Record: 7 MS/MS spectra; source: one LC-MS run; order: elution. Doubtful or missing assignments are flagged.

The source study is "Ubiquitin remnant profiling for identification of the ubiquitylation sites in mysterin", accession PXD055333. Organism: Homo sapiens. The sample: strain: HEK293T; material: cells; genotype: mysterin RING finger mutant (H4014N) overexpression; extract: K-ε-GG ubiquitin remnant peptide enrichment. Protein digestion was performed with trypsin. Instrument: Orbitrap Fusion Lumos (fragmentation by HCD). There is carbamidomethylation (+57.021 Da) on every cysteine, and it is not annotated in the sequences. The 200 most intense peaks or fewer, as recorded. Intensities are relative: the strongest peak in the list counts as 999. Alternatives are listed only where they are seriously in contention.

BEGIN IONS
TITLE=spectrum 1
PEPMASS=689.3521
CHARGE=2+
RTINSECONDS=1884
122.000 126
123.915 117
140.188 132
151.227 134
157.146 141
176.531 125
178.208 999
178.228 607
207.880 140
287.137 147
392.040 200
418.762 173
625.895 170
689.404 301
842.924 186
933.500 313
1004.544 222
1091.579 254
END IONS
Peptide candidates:
- TGQSADSGTIK[GG]AK (confidence 0.75)
- TGQSADSGTIKAK[GG] (confidence 0.15)
The fragments leave the site open.
Peak annotations for the leading candidate: 287.137 [b(3)], 933.500 [y(8)], 1004.544 [y(9)], 1091.579 [y(10)]

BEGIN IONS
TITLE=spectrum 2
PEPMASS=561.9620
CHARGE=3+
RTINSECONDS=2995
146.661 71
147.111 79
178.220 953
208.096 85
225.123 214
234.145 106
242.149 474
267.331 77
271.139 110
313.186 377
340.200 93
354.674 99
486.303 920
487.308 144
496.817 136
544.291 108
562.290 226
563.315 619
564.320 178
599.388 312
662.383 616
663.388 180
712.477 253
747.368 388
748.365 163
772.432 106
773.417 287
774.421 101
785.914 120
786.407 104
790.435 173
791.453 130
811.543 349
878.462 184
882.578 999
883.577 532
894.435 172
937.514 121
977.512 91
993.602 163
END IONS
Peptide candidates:
- IKEDNFFQVSK[GG]SK (confidence 0.90)
Modifications: a diglycine remnant of ubiquitin on K11
Peak annotations: 147.111 [y(1)], 234.145 [y(2)], 662.383 [y(5)], 663.388 [y(5) isotope], 747.368 [b(6)], 748.365 [b(6) isotope], 772.432 [y(6)-H2O], 773.417 [y(6)-NH3], 774.421 [y(6)-NH3 isotope], 790.435 [y(6)], 894.435 [b(7)], 937.514 [y(7)]

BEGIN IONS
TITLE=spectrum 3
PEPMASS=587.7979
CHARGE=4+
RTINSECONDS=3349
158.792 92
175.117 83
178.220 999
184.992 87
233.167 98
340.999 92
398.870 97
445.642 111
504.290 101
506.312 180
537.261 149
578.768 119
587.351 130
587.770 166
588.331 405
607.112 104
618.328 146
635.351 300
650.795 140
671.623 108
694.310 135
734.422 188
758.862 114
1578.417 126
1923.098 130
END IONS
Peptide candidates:
- CK[GG]ANHPHNVQSQVVEAFIR (confidence 0.90)
Modifications: a diglycine remnant of ubiquitin on K2
Peak annotations: 175.117 [y(1)], 506.312 [y(4)], 618.328 [y(5)-NH3], 635.351 [y(5)], 650.795 [b(10)²⁺], 694.310 [b(11)²⁺], 734.422 [y(6)]

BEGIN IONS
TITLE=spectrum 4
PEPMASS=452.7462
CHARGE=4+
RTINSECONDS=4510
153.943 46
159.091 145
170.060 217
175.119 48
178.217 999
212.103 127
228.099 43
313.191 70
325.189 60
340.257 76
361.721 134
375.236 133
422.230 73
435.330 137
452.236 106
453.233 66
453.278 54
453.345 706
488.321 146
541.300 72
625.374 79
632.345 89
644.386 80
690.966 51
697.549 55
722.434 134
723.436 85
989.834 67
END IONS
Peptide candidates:
- WASSLHGSLFPHLSLR (confidence 0.90)
Modifications: none
Peak annotations: 159.091 [W immonium], 175.119 [y(1)], 313.191 [y(5)²⁺], 361.721 [y(6)²⁺], 375.236 [y(3)], 488.321 [y(4)], 541.300 [y(15)³⁺], 625.374 [y(5)], 632.345 [y(11)²⁺], 722.434 [y(6)], 723.436 [y(6) isotope]

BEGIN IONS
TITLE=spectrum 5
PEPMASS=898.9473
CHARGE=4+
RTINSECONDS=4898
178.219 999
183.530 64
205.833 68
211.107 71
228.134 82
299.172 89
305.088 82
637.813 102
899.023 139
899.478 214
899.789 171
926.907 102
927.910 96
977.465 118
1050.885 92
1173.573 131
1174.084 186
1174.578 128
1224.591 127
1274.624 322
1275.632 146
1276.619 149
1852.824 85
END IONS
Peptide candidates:
- INAANYASVK[GG]TPALIVYGDQDPMGQTSFEHLK (confidence 0.60)
Peak annotations: 211.107 [b(2)-NH3], 228.134 [b(2)], 299.172 [b(3)], 637.813 [y(11)²⁺], 926.907 [y(16)²⁺], 1173.573 [y(21)²⁺], 1174.084 [y(21)²⁺ isotope], 1174.578 [y(21)²⁺ 2nd isotope], 1274.624 [y(11)], 1275.632 [y(11) isotope], 1852.824 [y(16)]

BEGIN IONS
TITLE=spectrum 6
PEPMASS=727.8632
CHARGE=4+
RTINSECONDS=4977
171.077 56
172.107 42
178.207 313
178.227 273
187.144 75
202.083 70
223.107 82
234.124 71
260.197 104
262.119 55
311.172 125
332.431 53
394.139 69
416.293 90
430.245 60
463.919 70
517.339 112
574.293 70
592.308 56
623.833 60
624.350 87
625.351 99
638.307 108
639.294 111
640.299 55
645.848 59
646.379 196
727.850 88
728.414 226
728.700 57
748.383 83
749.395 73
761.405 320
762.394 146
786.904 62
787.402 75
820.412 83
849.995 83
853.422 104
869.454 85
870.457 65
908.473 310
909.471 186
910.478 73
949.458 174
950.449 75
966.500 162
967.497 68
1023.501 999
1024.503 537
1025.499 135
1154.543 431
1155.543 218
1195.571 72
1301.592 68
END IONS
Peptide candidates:
- QAGVYHPNVK[GG]VVSNFMDFDETGVLK (confidence 0.90)
Modifications: a diglycine remnant of ubiquitin on K10
Peak annotations: 172.107 [a(2)], 202.083 [internal SN], 234.124 [internal NF-CO], 260.197 [y(2)], 262.119 [internal NF], 311.172 [internal PNV], 517.339 [y(5)], 638.307 [b(6)-H2O], 639.294 [b(6)-NH3], 640.299 [b(6)-NH3 isotope], 646.379 [y(6)], 761.405 [y(7)], 908.473 [y(8)], 909.471 [y(8) isotope], 910.478 [y(8) 2nd isotope], 949.458 [b(9)-NH3], 1023.501 [y(9)], 1024.503 [y(9) isotope], 1025.499 [y(9) 2nd isotope], 1154.543 [y(10)], 1155.543 [y(10) isotope]

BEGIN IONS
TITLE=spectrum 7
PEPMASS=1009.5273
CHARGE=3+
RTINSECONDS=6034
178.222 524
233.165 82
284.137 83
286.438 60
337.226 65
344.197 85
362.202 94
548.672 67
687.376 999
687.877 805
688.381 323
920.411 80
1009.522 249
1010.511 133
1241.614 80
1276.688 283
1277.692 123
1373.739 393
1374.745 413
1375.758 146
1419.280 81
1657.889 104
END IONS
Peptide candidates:
- LFTAPTFTGSFLSPWPPAVTDASFK[GG]VK (confidence 0.50)
- LFTAPTFTGSFLSPWPPAVTDASFKVK[GG] (confidence 0.05)
The fragments leave the site open.
Peak annotations for the leading candidate: 233.165 [a(2)], 284.137 [internal PW], 344.197 [b(3)-H2O], 362.202 [b(3)], 687.376 [y(12)²⁺], 687.877 [y(12)²⁺ isotope], 688.381 [y(12)²⁺ 2nd isotope], 1009.522 [precursor³⁺], 1276.688 [y(11)], 1277.692 [y(11) isotope], 1373.739 [y(12)], 1374.745 [y(12) isotope], 1375.758 [y(12) 2nd isotope]